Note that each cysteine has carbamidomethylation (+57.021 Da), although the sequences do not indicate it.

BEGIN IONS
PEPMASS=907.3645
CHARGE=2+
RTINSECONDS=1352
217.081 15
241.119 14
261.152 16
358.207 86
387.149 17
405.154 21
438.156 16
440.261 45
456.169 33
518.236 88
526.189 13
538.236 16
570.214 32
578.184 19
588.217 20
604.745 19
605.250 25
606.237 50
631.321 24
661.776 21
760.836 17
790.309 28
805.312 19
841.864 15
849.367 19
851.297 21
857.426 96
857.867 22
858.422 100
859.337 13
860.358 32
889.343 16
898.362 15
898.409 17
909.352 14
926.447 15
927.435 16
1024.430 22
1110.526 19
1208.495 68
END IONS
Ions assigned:
- 217.081: b2
- 261.152: y2
- 358.207: y3
- 387.149: b4-H2O
- 405.154: b4
- 518.236: y4
- 578.184: int(PSS[Phospho]PE)
- 588.217: b6-H2O
- 604.745: y10++
- 605.250: y10++ isotope
- 606.237: b6
- 631.321: y5
- 661.776: y11++
- 790.309: b8
- 857.426: y7
- 858.422: y7 isotope
- 859.337: b9-H3PO4
- 898.362: prec-H2O++
- 926.447: y8-H3PO4
- 1024.430: y8
- 1110.526: y10-H3PO4
- 1208.495: y10
Best hit: SETSSNPSS[Phospho]PEICPNK (probable, 90%); alternatively SETSSNPS[Phospho]SPEICPNK (unlikely, 10%)
Precursor error: -5.1 ppm
Intensity explained: 68%
Backbone bonds with an ion: 10 of 15
Taxon: Homo sapiens
Order not fixed by the main ion series: S1-E2, T3-S4, P7-S8, P10-E11, N15-K16

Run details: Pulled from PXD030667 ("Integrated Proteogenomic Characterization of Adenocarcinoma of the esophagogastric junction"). The sample was sourced from Homo sapiens. Proteolysis: trypsin. For these measurements the instrument was autoflex.